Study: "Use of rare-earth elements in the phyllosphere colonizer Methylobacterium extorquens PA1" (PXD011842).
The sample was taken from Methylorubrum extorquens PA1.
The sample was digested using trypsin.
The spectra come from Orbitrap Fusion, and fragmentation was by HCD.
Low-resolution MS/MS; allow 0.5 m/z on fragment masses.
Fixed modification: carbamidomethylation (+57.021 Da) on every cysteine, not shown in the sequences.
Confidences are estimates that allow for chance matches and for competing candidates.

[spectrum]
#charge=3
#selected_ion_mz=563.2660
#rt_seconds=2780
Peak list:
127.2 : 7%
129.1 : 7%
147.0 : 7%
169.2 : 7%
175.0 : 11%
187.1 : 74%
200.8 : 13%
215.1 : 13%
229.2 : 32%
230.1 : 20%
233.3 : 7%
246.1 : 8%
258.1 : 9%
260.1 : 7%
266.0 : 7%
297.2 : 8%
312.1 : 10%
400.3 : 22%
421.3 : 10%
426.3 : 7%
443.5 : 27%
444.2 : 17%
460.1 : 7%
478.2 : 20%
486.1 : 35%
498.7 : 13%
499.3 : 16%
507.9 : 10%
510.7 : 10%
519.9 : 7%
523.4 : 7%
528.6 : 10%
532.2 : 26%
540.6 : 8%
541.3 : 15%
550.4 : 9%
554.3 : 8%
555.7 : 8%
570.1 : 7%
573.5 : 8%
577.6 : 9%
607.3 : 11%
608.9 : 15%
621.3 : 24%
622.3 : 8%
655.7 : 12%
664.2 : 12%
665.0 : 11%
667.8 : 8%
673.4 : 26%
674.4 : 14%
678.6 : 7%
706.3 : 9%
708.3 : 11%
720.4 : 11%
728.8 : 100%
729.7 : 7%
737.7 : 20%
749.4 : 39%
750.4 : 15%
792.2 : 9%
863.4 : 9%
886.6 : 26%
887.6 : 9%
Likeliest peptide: DVQEAMQHQAEFVR (near certain)
Mods: none
Formula: C71H110N22O24S
Calculated mass: 1686.7784 Da
Precursor mass error: -1.3 ppm
Intensity explained: 33%
Backbone bonds with an ion: 10 of 13
Precursor neutral mass: 1686.776 Da
Order not shown by the fragments: D1-V2, F12-R14
What each peak is: 187.1 a(2) | 215.1 b(2) | 421.3 y(3) | 444.2 a(4) or y(7) 2+ | 507.9 y(8) 2+ | 550.4 y(4) | 573.5 y(9) 2+ | 608.9 y(10) 2+ | 621.3 y(5) | 622.3 y(5) 13C | 673.4 y(11) 2+ | 737.7 y(12) 2+ | 749.4 y(6) | 750.4 y(6) 13C | 886.6 y(7) | 887.6 y(7) 13C